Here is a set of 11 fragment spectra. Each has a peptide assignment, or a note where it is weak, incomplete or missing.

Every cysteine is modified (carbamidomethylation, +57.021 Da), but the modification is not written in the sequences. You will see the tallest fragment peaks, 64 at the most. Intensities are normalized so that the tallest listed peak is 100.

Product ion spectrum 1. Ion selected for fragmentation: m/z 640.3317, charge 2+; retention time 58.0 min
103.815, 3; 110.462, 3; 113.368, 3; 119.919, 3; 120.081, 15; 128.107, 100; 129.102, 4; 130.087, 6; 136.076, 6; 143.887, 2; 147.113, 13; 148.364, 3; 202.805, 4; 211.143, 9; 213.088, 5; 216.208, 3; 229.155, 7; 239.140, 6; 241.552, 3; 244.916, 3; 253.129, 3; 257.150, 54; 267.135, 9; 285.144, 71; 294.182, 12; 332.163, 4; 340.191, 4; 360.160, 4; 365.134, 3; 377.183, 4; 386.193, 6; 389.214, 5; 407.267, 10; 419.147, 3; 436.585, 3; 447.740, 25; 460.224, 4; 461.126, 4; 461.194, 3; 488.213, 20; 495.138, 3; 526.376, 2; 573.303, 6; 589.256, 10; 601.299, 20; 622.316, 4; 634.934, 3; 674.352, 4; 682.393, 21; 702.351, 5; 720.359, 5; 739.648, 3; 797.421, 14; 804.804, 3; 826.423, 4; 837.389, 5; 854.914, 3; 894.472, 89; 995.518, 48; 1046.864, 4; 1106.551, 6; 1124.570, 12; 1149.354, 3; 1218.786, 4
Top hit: [Acetyl]-LETPDFQLFK, probability 99%
Modified residues: acetylation on the N-terminus | Explained intensity: 77% | Residues whose order the peaks leave open: F6-Q7
Fragment matches: Imm-F at 120.081, a1 at 128.107, y1-H2O at 129.102, y1-NH3 at 130.087, y1 at 147.113, int. PD at 213.088, a2 at 257.150, b2-H2O at 267.135, b2 at 285.144, y2 at 294.182, b3 at 386.193, y3 at 407.267, y7(2+) at 447.740, int. PDFQ at 488.213, int. PDFQL at 601.299, y5 at 682.393, y6 at 797.421, y7 at 894.472, y8 at 995.518, y9-H2O at 1106.551, y9 at 1124.570

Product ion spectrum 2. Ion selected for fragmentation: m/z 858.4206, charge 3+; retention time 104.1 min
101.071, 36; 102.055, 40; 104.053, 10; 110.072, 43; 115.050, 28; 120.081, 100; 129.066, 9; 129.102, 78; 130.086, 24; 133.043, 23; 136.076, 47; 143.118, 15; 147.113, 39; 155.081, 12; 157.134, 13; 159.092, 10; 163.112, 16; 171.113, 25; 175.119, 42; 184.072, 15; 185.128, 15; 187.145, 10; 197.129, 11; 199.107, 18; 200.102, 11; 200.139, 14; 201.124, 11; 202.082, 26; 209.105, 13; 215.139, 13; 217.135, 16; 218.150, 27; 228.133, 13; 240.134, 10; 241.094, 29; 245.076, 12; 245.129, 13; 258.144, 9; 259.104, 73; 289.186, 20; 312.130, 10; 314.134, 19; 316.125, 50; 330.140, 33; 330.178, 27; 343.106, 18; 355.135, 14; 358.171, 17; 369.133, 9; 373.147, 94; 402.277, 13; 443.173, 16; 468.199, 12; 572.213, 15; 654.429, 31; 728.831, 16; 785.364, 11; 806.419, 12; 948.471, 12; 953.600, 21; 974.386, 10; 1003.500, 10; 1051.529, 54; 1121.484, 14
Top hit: [Carbamyl]-ASGGGVPTDEEQATGLEREIMLAAK, probability 90%
Modified residues: carbamylation on the N-terminus | Explained intensity: 47% | Residues whose order the peaks leave open: P7-L22
Fragment matches: Imm-Q at 101.071, Imm-E at 102.055, Imm-M at 104.053, b1 at 115.050, y1-H2O at 129.102, y1-NH3 at 130.086, y1 at 147.113, b2-H2O at 184.072, y2-H2O at 200.139, y2-NH3 at 201.124, b2 at 202.082, y2 at 218.150, b3-H2O at 241.094, b3 at 259.104, y3 at 289.186, int. PTD at 314.134, b4 at 316.125, b5-H2O at 355.135, int. QATG at 358.171, b5 at 373.147, y19(2+) at 1051.529

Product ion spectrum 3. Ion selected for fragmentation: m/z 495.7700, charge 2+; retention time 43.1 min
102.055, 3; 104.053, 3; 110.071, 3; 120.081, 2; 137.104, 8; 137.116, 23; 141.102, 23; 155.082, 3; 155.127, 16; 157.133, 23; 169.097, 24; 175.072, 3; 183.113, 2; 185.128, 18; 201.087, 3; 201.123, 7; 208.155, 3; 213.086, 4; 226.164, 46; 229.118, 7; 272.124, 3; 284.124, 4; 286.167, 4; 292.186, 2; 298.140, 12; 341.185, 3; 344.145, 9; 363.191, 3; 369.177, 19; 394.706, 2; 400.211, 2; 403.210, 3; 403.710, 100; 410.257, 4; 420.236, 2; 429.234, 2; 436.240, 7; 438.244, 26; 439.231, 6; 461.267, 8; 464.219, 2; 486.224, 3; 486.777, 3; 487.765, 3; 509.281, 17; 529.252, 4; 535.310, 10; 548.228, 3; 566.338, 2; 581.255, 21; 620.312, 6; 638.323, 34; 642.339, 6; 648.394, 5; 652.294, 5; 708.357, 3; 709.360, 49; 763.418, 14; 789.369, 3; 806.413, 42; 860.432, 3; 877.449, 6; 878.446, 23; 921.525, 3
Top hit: LAPAGPAPEAP, probability 70%; alternatively LAPALAYGNT, probability 15%; alternatively another sequence or form, probability 15%
Fragment matches for the first candidate: Imm-E at 102.055, a2 at 157.133, y2-H2O at 169.097, b2 at 185.128, y3-H2O at 298.140, y7-H2O at 620.312, y7 at 638.323, y8 at 709.360, y9 at 806.413, y10 at 877.449

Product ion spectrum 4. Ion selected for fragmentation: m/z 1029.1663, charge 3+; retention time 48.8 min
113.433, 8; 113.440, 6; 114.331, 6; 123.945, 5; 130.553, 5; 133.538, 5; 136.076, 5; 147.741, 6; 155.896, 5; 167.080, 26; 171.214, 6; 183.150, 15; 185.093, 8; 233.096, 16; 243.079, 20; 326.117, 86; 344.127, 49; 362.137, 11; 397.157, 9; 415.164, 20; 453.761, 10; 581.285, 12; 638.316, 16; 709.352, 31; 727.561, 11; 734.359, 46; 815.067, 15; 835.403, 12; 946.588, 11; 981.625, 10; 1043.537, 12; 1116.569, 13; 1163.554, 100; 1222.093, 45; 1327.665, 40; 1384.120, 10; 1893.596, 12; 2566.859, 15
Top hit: EMTAPLPNSASVSSSLNHVPDLEAGPSSYK, probability 60%; alternatively another sequence or form, probability 40%
Fragment matches: Imm-Y at 136.076, int. PS-H2O at 167.080, int. PS at 185.093, a2 at 233.096, b2-H2O at 243.079, b3-H2O at 344.127, b3 at 362.137, b4-H2O at 415.164, y5 at 581.285, y6 at 638.316, y7 at 709.352, y11 at 1163.554, y24(2+) at 1222.093

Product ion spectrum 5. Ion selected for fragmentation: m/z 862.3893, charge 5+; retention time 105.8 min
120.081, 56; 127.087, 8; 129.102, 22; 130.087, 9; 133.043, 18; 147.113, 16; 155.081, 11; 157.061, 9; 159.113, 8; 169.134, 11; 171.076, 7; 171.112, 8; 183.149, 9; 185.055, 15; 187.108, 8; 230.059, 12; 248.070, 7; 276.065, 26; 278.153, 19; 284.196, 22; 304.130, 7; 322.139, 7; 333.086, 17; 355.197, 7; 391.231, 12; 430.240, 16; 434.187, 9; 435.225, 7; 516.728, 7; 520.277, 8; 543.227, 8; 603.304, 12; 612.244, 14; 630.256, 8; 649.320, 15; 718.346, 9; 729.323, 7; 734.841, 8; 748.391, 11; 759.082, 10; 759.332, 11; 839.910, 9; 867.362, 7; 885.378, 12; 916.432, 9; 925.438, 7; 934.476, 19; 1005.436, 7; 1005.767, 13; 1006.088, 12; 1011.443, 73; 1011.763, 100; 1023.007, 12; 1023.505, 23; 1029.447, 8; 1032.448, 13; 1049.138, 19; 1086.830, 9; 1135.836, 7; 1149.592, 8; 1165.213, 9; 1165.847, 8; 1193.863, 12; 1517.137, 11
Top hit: CDGPLSVSSFILPHRPDNEESCNSSEDESKWVEELMK, probability 99%
Modified residues: only the fixed ones | Explained intensity: 56% | Residues whose order the peaks leave open: C1-D2, P4-L5, P13-E20, S21-E28, S29-K30
Fragment matches: Imm-F at 120.081, int. GP-CO at 127.087, y1-H2O at 129.102, y1-NH3 at 130.087, a1 at 133.043, y1 at 147.113, int. GP at 155.081, int. SV-CO at 159.113, int. SV at 187.108, a2 at 248.070, b2 at 276.065, y2 at 278.153, int. SSF-H2O at 304.130, int. SSF at 322.139, b3 at 333.086, int. GPLS at 355.197, y3 at 391.231, int. SSFI at 435.225, y4 at 520.277, b5 at 543.227, b6-H2O at 612.244, b6 at 630.256, y5 at 649.320, b7 at 729.323, y6 at 748.391, b9-H2O at 885.378, y7 at 934.476, y25(3+) at 1011.443, y17(2+) at 1029.447, b10-H2O at 1032.448, y26(3+) at 1049.138, y27(3+) at 1086.830, y28(3+) at 1135.836, y9 at 1149.592, y30(3+) at 1193.863

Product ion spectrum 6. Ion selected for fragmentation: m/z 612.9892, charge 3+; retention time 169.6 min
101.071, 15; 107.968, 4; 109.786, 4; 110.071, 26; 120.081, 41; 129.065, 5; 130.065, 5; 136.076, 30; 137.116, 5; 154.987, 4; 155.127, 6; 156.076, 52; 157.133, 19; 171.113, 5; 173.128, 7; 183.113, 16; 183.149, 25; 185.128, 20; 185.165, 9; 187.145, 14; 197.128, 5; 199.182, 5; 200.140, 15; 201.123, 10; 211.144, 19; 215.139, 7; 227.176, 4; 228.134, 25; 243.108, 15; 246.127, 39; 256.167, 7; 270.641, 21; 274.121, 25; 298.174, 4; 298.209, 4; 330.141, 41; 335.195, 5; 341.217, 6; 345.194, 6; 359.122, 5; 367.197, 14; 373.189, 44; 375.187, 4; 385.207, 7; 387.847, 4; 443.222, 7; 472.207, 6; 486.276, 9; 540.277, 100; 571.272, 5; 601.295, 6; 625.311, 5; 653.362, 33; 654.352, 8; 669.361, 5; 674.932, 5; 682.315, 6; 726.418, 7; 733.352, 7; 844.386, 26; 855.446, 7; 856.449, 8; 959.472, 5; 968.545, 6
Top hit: CLVIDDQLNILPISSH, probability 99%
Modified residues: only the fixed ones | Explained intensity: 68% | Residues whose order the peaks leave open: C1-L2, D6-Q7, L8-I10
Fragment matches: Imm-Q at 101.071, Imm-H at 110.071, y1 at 156.076, int. IS-CO at 173.128, int. IS-H2O at 183.113, int. LP-CO at 183.149, int. IL-CO at 199.182, int. LN-CO at 200.140, int. IS at 201.123, int. LP at 211.144, int. IL at 227.176, int. LN at 228.134, y2 at 243.108, a2 at 246.127, y5(2+) at 270.641, b2 at 274.121, int. PIS at 298.174, y3 at 330.141, int. LNI at 341.217, a3 at 345.194, int. DDQ at 359.122, b3 at 373.189, int. PISS at 385.207, y4 at 443.222, int. IDDQ at 472.207, b4 at 486.276, y5 at 540.277, b5 at 601.295, y6 at 653.362, b7 at 844.386

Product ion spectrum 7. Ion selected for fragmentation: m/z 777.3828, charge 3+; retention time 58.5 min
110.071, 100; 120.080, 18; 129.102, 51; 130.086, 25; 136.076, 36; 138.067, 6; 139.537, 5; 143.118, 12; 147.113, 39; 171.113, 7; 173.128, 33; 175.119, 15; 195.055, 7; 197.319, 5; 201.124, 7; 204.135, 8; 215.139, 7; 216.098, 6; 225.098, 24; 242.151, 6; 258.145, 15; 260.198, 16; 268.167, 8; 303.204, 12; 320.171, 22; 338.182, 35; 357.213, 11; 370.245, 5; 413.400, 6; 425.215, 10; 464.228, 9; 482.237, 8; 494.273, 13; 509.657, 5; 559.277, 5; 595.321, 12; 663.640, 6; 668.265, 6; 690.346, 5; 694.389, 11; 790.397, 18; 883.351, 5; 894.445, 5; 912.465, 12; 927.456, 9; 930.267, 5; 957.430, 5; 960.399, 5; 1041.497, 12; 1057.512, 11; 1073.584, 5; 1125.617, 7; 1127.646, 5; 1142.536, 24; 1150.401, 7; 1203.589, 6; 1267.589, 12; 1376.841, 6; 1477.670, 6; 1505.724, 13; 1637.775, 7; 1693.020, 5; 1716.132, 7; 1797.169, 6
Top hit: SIHSGIVMSYITNHGSEEQIK, probability 99%
Modified residues: none | Explained intensity: 73% | Residues whose order the peaks leave open: S1-I2, Y10-I11, G15-Q19
Fragment matches: Imm-H at 110.071, y1-H2O at 129.102, y1-NH3 at 130.086, Imm-Y at 136.076, int. GI-CO at 143.118, y1 at 147.113, int. GI at 171.113, a2 at 173.128, b2 at 201.124, int. IT at 215.139, int. TN at 216.098, int. HS at 225.098, int. QI at 242.151, int. SGI at 258.145, y2 at 260.198, b3-H2O at 320.171, b3 at 338.182, int. SGIV at 357.213, y3-H2O at 370.245, b4 at 425.215, y8(2+) at 464.228, b5 at 482.237, b6 at 595.321, b7 at 694.389, y7 at 790.397, b9-H2O at 894.445, b9 at 912.465, y8 at 927.456, y9 at 1041.497, b10-H2O at 1057.512, y10 at 1142.536, y13 at 1505.724

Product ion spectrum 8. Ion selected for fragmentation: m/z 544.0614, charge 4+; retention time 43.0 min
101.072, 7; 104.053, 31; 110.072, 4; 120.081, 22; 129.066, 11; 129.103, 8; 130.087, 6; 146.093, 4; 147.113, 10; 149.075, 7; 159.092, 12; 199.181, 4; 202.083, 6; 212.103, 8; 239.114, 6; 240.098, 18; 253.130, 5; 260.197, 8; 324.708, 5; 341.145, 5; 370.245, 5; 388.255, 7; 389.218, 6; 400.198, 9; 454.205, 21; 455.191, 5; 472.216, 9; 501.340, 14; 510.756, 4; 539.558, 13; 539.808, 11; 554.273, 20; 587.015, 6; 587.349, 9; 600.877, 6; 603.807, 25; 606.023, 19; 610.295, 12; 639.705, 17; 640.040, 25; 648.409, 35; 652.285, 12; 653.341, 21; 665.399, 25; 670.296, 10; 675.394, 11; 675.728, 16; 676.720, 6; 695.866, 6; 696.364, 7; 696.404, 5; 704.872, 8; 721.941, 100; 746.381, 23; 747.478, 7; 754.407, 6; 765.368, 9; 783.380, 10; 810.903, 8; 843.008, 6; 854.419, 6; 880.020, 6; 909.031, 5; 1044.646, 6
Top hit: [Carbamyl]-YHKMKIERPVTVFLQLK, probability 90%
Modified residues: carbamylation on the N-terminus | Explained intensity: 43% | Residues whose order the peaks leave open: Y1-K5, P9-T11
Fragment matches: Imm-Q at 101.072, Imm-M at 104.053, Imm-H at 110.072, Imm-F at 120.081, y1-H2O at 129.103, y1-NH3 at 130.087, y1 at 147.113, y2 at 260.197, y5(2+) at 324.708, y3-H2O at 370.245, y3 at 388.255, int. FLQ at 389.218, y4 at 501.340, prec-H2O(4+) at 539.558, prec-NH3(4+) at 539.808, y10(2+) at 600.877, y5 at 648.409, y11(2+) at 665.399, y12(2+) at 721.941, y6 at 747.478, y9 at 1044.646

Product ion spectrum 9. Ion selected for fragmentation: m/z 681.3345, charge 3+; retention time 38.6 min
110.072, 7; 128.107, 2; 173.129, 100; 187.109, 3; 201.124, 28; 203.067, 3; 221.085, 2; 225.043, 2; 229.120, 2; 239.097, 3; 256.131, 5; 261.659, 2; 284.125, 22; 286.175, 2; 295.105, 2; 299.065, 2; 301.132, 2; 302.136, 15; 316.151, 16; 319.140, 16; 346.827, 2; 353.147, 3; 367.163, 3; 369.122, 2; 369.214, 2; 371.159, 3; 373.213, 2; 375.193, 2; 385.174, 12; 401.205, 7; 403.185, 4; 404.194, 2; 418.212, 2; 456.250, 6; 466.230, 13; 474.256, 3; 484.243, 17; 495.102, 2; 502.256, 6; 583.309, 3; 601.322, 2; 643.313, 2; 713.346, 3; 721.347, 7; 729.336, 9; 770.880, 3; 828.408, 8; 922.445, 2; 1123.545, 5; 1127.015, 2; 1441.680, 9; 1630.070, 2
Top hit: SLDSVVPTGETQVSSHVHY, probability 99%
Modified residues: none | Explained intensity: 82% | Residues whose order the peaks leave open: S1-L2, P7-Q12, S14-H16, H18-Y19
Fragment matches: Imm-H at 110.072, a2 at 173.129, int. SV at 187.109, b2 at 201.124, int. DS at 203.067, int. LD at 229.120, int. PTG at 256.131, int. DSV-H2O at 284.125, y2-H2O at 301.132, int. DSV at 302.136, b3 at 316.151, y2 at 319.140, a4 at 375.193, b4-H2O at 385.174, int. DSVV at 401.205, b4 at 403.185, y3 at 418.212, a5 at 474.256, b5-H2O at 484.243, b5 at 502.256, b6-H2O at 583.309, b6 at 601.322, y13(2+) at 721.347, y6 at 729.336, y14(2+) at 770.880, y7 at 828.408, b18-NH3(2+) at 922.445, y13 at 1441.680

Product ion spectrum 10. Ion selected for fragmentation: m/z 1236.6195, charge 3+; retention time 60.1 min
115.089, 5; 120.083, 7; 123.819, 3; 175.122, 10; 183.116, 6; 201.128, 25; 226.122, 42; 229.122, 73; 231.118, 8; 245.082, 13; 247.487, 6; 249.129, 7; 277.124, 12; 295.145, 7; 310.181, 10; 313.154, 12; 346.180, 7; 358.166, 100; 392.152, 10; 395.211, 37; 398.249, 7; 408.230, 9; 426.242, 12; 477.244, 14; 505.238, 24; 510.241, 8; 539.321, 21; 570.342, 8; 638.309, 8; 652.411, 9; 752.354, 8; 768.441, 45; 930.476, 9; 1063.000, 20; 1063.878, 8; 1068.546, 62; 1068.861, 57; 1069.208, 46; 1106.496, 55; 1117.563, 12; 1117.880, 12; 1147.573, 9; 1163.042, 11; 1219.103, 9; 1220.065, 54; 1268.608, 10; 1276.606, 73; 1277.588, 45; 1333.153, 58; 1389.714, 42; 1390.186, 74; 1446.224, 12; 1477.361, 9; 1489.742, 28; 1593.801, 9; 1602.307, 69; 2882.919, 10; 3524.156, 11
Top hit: LDEFPQSLLILNLSGNSCTN[Deamidated]QDGYRELVTEALP, probability 35%; alternatively LDEFPQSLLILNLSGN[Deamidated]SCTNQDGYRELVTEALP, probability 30%; alternatively LDEFPQSLLILNLSGNSCTNQ[Deamidated]DGYRELVTEALP, probability 25%
Same sequence; the site is what is uncertain.
Fragment matches for the first candidate: Imm-F at 120.083, a2 at 201.128, int. PQ at 226.122, b2 at 229.122, int. PQS at 313.154, b3 at 358.166, b4 at 505.238, int. PQSLL at 539.321, int. PQSLLI at 652.411, b8 at 930.476, y19(2+) at 1063.000, y20(2+) at 1106.496, y30(3+) at 1117.563, y21(2+) at 1163.042, y22(2+) at 1220.065, y23(2+) at 1276.606, y24(2+) at 1333.153, y25(2+) at 1389.714, y26(2+) at 1446.224, y27(2+) at 1489.742, y29-NH3(2+) at 1593.801, y29(2+) at 1602.307

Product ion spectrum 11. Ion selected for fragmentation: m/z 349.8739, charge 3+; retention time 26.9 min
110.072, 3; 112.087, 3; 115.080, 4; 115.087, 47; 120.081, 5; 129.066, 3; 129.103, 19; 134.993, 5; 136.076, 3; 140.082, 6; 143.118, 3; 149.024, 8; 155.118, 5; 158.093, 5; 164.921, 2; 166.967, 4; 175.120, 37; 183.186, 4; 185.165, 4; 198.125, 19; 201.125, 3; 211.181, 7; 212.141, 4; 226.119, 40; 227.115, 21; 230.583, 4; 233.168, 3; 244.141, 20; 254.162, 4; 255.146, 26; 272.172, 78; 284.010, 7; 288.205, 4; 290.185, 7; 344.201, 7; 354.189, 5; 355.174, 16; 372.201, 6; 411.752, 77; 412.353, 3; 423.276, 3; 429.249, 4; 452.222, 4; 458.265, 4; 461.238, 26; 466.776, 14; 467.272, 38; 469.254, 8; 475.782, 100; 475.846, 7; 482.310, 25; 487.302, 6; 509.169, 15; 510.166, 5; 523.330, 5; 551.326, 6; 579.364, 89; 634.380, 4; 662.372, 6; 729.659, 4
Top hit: PQSRPPIPR, probability 99%
Modified residues: none | Explained intensity: 68% | Residues whose order the peaks leave open: S3-R4, P6-I7
Fragment matches: Imm-R-NH3 at 112.087, y1-NH3 at 158.093, y1 at 175.120, a2 at 198.125, b2 at 226.119, int. SR at 244.141, y2-H2O at 254.162, y2-NH3 at 255.146, y2 at 272.172, y5(2+) at 290.185, prec-NH3(3+) at 344.201, int. QSR-H2O at 354.189, int. QSR at 372.201, y7(2+) at 411.752, b4-NH3 at 452.222, y8-H2O(2+) at 466.776, y8-NH3(2+) at 467.272, b4 at 469.254, y8(2+) at 475.782, y4 at 482.310, y5 at 579.364

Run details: Taxon: Homo sapiens. Precursors were fragmented using HCD.